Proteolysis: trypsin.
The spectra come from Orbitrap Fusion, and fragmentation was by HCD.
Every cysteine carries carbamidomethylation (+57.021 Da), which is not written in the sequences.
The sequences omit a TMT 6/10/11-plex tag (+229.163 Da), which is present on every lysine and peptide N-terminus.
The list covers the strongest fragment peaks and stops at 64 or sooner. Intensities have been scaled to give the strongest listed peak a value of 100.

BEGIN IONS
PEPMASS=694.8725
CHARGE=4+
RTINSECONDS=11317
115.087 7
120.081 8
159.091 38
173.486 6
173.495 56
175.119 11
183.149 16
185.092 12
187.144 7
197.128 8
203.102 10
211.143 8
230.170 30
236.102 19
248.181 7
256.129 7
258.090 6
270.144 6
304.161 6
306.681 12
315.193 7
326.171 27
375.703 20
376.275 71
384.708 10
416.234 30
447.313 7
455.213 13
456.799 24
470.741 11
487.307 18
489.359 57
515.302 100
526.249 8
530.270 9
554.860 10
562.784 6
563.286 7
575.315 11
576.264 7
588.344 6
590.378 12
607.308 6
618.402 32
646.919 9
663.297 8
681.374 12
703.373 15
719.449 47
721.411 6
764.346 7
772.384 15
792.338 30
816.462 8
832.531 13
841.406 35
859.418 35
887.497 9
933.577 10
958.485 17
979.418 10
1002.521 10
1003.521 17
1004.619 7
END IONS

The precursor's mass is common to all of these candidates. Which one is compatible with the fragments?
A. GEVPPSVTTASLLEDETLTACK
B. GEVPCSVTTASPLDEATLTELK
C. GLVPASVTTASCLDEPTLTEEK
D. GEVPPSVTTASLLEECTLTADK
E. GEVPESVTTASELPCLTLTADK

The answer is B.

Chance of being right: 0.99
Fragment assignments: int. PL-CO = 183.149, int. SP = 185.092, int. VP = 197.128, int. TT = 203.102, int. PL = 211.143, intact tag = 230.170, int. ASP = 256.129, int. PC = 258.090, int. EVP = 326.171, y1 = 376.275, b2 = 416.234, int. PLDE = 455.213, a3 = 487.307, y2 = 489.359, b3 = 515.302, int. PLDEA = 526.249, y3 = 618.402, y4 = 719.449, b5 = 772.384, y5 = 832.531, b6-H2O = 841.406, b6 = 859.418, y6 = 933.577, b7 = 958.485, y7 = 1004.619
Further peaks fit a co-eluting peptide: EGCSEWVDALQGLTER, charge 3, m/z 693.67; its peaks: y1 = 175.119, y2 = 304.161, y5 = 575.315, b3 = 576.264, b4 = 663.297, y6 = 703.373, b5 = 792.338, y7 = 816.462, y8 = 887.497, y9 = 1002.521